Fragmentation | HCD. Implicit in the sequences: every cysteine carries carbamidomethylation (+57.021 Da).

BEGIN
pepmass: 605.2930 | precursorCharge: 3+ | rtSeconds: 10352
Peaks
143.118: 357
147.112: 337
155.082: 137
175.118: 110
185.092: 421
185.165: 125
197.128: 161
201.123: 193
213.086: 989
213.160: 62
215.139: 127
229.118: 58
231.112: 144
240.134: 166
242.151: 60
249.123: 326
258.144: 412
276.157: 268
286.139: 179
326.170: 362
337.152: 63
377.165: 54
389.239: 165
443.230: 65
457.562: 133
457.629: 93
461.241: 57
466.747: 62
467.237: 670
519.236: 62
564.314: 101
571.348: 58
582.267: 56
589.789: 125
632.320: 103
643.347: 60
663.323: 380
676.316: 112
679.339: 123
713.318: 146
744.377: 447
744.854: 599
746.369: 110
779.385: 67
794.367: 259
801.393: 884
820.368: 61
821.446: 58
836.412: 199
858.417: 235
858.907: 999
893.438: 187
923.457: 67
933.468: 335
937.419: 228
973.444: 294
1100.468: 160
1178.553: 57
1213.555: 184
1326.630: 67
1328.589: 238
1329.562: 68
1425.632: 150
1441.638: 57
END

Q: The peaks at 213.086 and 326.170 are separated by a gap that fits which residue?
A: The gap equals 113.084 and corresponds to leucine or isoleucine (L/I), which has a residue mass of 113.084.

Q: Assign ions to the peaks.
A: 147.112 = y1 +K, 276.157 = y2 +E, 389.239 = y3 +I, 744.377 = y6 +PEE, 1178.553 = y9 +YRD, 589.789 = y9++, 663.323 = y10++ +F, 744.854 = y11++ +Y, 801.393 = y12++ +L, 858.907 = y13++ +D, 213.086 = b2 +PD, 326.170 = b3 +L, 1425.632 = b11, 713.318 = b11++, 258.144 = y2-H2O, 185.092 = a2, 201.123 = internal DL-CO, 229.118 = internal DL, 467.237 = internal FYR, 582.267 = internal FYRD

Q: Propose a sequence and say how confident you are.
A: PDLYFYRDPEEIEK, probability 0.99

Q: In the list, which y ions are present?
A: y1, y2, y3, y6, y9, y10, y11, y12 and y13.

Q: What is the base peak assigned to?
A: m/z 858.907 is labelled y13++, which refers to the last 13 residues (DLYFYRDPEEIEK), charge 2+.